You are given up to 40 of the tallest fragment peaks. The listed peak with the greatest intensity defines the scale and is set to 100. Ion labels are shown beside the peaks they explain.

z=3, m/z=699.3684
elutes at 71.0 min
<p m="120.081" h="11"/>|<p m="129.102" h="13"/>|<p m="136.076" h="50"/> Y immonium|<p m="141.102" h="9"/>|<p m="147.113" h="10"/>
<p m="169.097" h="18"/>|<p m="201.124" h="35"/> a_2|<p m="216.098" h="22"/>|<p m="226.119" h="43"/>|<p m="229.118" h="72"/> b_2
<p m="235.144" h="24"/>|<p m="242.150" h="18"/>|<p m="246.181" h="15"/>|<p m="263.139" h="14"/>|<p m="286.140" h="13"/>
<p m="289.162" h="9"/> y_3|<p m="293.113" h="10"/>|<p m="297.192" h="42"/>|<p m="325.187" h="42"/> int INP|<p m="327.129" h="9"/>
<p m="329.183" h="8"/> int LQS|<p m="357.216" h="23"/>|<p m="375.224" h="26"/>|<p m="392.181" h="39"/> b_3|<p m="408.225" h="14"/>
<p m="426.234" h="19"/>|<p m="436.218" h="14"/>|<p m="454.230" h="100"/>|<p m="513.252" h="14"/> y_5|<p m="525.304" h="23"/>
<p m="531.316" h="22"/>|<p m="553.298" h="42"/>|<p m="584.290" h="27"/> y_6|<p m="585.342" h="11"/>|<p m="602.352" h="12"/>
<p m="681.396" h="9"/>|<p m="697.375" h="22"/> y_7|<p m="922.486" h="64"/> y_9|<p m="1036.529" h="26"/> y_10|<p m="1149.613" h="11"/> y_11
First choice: VEYVLQSQINPQLASHGGR
How sure: very high, 99%
Modifications: none
Elemental formula: C91H146N28O29
Calculated monoisotopic mass: 2095.0811 Da
Cleavages seen: 9 of 18
Source protein: Fe/S biogenesis protein NfuA (nfuA, B4EZM8)
Protein positions: 111-129
Precursor neutral mass: 2095.083 Da
Residues the ladder does not order: V1-E2, V4-Q8, P11-Q12, S15-H16, G17-R19

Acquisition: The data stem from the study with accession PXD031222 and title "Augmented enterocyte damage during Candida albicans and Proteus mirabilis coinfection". Species in the dataset: Candida albicans and Proteus mirabilis HI4320. Recorded for this sample: strain: HI4320; medium: KBM cell culture medium; treatment: none (unconditioned medium); time: 5 h. The digest was prepared with trypsin. Acquired on Q Exactive HF.